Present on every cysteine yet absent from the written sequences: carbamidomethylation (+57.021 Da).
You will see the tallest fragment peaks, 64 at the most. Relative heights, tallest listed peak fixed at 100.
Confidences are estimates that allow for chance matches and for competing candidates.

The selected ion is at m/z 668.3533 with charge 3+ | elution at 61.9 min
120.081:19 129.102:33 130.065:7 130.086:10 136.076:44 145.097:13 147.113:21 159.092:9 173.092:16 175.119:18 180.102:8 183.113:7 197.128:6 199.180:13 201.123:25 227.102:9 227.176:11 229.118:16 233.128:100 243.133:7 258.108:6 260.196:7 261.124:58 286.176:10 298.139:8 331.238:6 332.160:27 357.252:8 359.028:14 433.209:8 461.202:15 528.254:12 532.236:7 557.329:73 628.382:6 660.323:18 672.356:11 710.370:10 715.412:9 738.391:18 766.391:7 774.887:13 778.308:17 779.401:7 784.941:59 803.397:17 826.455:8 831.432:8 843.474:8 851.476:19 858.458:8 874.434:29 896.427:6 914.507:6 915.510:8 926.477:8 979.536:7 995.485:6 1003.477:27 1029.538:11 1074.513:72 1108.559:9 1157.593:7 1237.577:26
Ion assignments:
y1: 175.119
y5: 628.382
y6: 715.412
y7: 843.474
y8: 914.507
y9: 1029.538
y10: 1157.593
y12²⁺: 710.370
y13²⁺: 774.887
y14²⁺: 831.432
b2: 229.118
y7-NH3: 826.455
a2: 201.123
imm. Y: 136.076
Match: EVLLEVYQDAQSPVEKR (prob. 99%)
Modified residues: none; Elemental formula: C88H143N23O30; Calculated monoisotopic mass: 2002.0371 Da; Precursor error: +0.5 ppm; Protein's organism: Dicentrarchus labrax

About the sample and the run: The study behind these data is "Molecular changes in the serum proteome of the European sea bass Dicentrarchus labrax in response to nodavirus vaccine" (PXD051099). Organism: Dicentrarchus labrax. Experimental condition: material: blood serum. The digest was prepared with trypsin. Analysis was carried out on Orbitrap Exploris 480.